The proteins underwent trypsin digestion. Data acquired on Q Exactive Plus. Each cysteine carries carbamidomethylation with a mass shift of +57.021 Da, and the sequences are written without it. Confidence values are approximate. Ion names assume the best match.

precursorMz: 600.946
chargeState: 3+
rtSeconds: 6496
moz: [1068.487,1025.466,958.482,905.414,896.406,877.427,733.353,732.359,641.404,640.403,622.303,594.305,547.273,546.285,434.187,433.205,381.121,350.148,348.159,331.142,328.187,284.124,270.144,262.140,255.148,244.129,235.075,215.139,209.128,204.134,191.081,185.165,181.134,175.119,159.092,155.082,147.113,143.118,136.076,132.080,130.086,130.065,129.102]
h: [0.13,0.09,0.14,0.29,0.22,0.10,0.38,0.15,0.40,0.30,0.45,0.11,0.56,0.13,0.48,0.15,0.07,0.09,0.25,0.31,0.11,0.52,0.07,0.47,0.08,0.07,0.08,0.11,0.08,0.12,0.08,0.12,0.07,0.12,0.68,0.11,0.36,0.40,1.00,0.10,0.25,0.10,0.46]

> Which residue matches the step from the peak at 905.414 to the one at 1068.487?
The step is 163.073; tyrosine (Y) has residue mass 163.063 and matches it.

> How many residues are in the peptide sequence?
Residue count: 15.

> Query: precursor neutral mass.
1799.816 Da, the result of (m/z minus 1.00728) times 3.

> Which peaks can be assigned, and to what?
y1 147.113
y2 262.140
y4 434.187
y5 547.273
y6 733.353
y7 896.406
y8 1025.466
b5 622.303
b8 905.414
b9 1068.487
y1-H2O 129.102
y1-NH3 130.086
y2-H2O 244.129
a5 594.305
a8 877.427
int PG 155.082
int PGE 284.124
int CGL 331.142
int YW 350.148
int YCG 381.121
imm(Y) 136.076
imm(W) 159.092

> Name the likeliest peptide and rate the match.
{"KYCGLPGEYWLGN[+0.9840]DK": "98%"}

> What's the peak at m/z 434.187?
m/z 434.187 is y4: the last 4 residues (GNDK), charge 1+.

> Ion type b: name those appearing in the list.
b5, b8 and b9.